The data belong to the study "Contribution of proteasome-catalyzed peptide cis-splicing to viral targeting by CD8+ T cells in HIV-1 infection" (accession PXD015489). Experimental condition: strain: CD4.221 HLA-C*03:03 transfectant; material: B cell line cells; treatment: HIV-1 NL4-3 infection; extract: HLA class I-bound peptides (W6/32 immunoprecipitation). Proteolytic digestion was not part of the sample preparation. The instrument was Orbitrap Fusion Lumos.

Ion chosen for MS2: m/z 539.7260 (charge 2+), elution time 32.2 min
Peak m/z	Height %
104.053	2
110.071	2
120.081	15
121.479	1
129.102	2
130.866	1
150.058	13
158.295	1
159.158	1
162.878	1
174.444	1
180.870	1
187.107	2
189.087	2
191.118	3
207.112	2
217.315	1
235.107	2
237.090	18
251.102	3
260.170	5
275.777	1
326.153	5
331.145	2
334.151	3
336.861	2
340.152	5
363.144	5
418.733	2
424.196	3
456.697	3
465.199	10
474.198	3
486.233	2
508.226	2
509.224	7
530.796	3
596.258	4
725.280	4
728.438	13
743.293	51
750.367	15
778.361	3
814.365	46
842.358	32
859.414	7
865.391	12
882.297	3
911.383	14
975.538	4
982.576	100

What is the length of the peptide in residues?
A total of 9 residues.

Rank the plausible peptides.
FSHHSM(ox)VSM (firm, 99%)

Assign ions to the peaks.
743.29  b6
814.37  a7
842.36  b7
237.09  y2
120.08  imm F
911.38  b8-H2O
150.06  y1
865.39  b8-CH4SO
465.20  b8²⁺
509.22  b4
363.14  b6-H2O²⁺
725.28  b6-H2O
596.26  b5
778.36  b7-CH4SO
235.11  b2
207.11  a2
110.07  imm H
104.05  imm M
187.11  int VS